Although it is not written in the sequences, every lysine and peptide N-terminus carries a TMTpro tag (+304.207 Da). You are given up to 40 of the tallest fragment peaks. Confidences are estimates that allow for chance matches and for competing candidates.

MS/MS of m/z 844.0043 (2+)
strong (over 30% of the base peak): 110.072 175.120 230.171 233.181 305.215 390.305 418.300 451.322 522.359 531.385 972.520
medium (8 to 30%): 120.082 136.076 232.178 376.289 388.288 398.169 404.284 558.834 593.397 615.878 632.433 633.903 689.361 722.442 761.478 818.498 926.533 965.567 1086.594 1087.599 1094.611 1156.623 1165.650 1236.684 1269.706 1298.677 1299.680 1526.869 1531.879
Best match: IITEGFEAAK, probability 0.99
Mods: only the fixed ones
Molecular formula: C65[13C]14H129N13[15N]4O22
Monoisotopic mass: 1685.9849 Da
Mass error: +5.4 ppm
Explained intensity: 56%
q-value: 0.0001
Organism: Mus musculus
Fragment matches: imm F (120.082) | tag ion (305.215) | a1 (390.305) | b1 (418.300) | y1 (451.322) | y2 (522.359) | b2 (531.385) | y3 (593.397) | b3 (632.433) | y4 (722.442) | b4 (761.478) | b5 (818.498) | y6 (926.533) | b6 (965.567) | b7 (1094.611) | y8 (1156.623) | b8 (1165.650) | b9 (1236.684) | y9 (1269.706)

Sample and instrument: Sample origin: Mus musculus. Protease: trypsin. Acquired on Orbitrap Exploris 480 with HCD.